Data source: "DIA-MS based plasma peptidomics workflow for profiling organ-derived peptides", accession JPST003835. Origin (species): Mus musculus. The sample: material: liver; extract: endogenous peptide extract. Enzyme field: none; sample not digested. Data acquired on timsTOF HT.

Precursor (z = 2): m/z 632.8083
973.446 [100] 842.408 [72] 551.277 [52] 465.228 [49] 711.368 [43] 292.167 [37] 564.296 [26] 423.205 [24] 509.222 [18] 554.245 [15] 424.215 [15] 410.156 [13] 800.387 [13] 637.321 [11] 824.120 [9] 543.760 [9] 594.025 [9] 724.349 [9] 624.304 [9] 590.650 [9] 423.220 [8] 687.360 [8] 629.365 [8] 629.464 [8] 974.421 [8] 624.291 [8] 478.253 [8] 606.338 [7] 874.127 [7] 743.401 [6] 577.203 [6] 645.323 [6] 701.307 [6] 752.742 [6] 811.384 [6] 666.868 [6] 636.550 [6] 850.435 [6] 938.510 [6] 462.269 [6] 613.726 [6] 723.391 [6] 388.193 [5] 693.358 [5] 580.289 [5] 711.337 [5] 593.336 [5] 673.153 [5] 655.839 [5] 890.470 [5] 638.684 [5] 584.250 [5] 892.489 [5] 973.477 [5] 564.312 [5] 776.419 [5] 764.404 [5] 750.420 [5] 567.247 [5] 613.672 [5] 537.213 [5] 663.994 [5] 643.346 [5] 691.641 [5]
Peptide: YKMMFVKSSGS
Assignment confidence: 99%
Modified residues: none
Elemental formula: C56H89N13O16S2
Calculated mass: 1263.5992 Da
Matched intensity: 62%
Bonds covered: 7 of 10
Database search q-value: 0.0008
Measured neutral mass: 1263.602 Da
Stretches of unproven order: K7-G10
Assignments:
ion	m/z
b2	292.167
int(MMF)	410.156
b3	423.205
int(FVKS)	462.269
y5	465.228
int(MMFV)	509.222
b4-17	537.213
y10^2	551.277
b4	554.245
y6	564.296
b10^2	580.289
p-17^2	624.291
y7-18	693.358
b5	701.307
y7	711.368
b6	800.387
y8	842.408
y9	973.446